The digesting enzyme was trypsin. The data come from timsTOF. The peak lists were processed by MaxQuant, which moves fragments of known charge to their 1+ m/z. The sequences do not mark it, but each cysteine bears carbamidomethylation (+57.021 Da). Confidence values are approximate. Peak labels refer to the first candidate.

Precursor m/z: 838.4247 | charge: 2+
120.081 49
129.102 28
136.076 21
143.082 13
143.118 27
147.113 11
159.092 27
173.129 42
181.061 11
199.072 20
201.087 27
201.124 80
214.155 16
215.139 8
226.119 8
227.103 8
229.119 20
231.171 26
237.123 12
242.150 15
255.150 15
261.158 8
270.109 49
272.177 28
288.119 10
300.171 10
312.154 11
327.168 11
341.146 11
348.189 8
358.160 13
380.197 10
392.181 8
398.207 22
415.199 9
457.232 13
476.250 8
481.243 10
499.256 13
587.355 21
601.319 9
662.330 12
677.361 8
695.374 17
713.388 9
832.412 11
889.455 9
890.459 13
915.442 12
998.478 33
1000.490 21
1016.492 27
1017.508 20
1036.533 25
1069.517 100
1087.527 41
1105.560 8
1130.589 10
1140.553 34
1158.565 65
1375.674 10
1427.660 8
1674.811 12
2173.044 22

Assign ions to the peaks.
231.171  y2 +LV
327.168  b4
398.207  b5 +A
499.256  b6 +T
713.388  b8 +TL
915.442  b10 +SD
1016.492  b11 +T
1087.527  b12 +A
1158.565  b13 +A
380.197  b5-H2O
481.243  b6-H2O
695.374  b8-H2O
998.478  b11-H2O
1069.517  b12-H2O
1140.553  b13-H2O
1427.660  b16-H2O
226.119  internal-GPA
270.109  internal-DTA-H2O
288.119  internal-DTA

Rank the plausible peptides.
TGPAATTLSDTAAAESLV, probability 0.99

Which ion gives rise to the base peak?
The m/z 1069.517 peak is b12-H2O, meaning the first 12 residues (TGPAATTLSDTA), charge 1+ after loss of water.

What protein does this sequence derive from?
Protein disulfide-isomerase (P4hb, P09103), residues 135 to 152.

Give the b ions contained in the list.
b4, b5, b6, b8, b10, b11, b12 and b13.

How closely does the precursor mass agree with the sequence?
By calculation the m/z is 838.4229, which means an error of +2.2 ppm.